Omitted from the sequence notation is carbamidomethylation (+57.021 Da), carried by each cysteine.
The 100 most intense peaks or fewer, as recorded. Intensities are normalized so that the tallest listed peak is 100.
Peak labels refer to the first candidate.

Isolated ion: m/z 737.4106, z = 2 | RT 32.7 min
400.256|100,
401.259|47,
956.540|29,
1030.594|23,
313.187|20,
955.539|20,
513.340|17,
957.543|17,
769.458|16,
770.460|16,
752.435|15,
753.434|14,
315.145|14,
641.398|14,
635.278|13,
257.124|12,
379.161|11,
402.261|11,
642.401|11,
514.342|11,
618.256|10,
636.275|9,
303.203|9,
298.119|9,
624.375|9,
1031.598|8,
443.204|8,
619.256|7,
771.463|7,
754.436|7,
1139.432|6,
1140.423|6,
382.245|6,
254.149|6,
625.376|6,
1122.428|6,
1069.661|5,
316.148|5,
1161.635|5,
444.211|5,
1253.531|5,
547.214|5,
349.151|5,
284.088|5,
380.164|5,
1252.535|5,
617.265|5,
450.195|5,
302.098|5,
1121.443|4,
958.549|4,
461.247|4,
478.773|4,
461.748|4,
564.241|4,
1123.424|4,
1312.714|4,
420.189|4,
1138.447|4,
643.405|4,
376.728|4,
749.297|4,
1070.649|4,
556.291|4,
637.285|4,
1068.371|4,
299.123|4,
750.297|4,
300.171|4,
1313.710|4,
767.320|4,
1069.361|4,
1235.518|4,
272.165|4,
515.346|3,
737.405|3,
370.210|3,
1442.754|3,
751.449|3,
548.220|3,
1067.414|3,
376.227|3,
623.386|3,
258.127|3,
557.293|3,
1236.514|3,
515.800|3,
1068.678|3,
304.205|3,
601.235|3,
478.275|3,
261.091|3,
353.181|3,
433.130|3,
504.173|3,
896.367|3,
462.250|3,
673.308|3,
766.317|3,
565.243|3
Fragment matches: 1030.594 y(9); 515.800 y(9)^2; 1161.635 y(10); 313.187 b(3); 1031.598 y(9) M+1
Candidates: {"IAQMPVLFEQVAK": "fairly confident, 90%"}
Precursor mass error: +0.4 ppm | Share of listed intensity explained: 8% | From protein: Helicase HerA central domain-containing protein (MXAN_4539, Q1D3R6) | Location: 645-657 | Taxon: Myxococcus xanthus | Observed mass: 1472.807 Da | Stretches of unproven order: I1-Q3, P5-K13
Further peaks fit a co-eluting peptide: SQYANAMEGDALWQQLPVGK (3+), giving 303.203 y(3); 379.161 b(3); 400.256 y(4); 450.195 b(4); 513.340 y(5); 564.241 b(5); 635.278 b(6); 641.398 y(6); 766.317 b(7); 769.458 y(7); 955.539 y(8); 1067.414 b(10); 1138.447 b(11)

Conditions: The sample material stems from Myxococcus xanthus DK 1622. Experimental condition: strain: DK1622 background; material: cells. Digested with trypsin. Setup: Orbitrap Exploris 480, HCD.